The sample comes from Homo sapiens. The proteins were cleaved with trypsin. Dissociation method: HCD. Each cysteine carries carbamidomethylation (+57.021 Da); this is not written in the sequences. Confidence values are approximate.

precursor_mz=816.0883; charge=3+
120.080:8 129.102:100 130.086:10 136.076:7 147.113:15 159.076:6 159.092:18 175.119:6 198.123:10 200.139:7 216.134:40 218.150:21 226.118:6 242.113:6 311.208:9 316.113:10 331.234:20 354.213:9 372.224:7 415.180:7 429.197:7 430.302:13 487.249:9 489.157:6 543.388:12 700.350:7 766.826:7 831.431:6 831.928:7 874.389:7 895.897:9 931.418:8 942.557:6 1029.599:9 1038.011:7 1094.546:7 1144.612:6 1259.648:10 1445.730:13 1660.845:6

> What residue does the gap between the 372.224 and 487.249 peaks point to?
Gap 115.025: aspartate (D), residue mass 115.027.

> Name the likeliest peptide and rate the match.
(carb)-SKLDAEVSKWDDSGNDIIVLAK
Estimated confidence: confident
Lower-ranked matches: none found

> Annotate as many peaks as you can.
y1-H2O (129.102), y1-NH3 (130.086), y1 (147.113), W immonium (159.092), int SK-H2O (198.123), y2-H2O (200.139), int SK (216.134), y2 (218.150), b2-NH3 (242.113), int DAE (316.113), y3 (331.234), b3-H2O (354.213), b3 (372.224), int DAEV (415.180), int LDAE (429.197), y4 (430.302), b4 (487.249), y5 (543.388), b16(2+) (895.897), y9 (942.557), y10 (1029.599), y19(2+) (1038.011), y20(2+) (1094.546), y11 (1144.612), y12 (1259.648), y13 (1445.730), y15 (1660.845)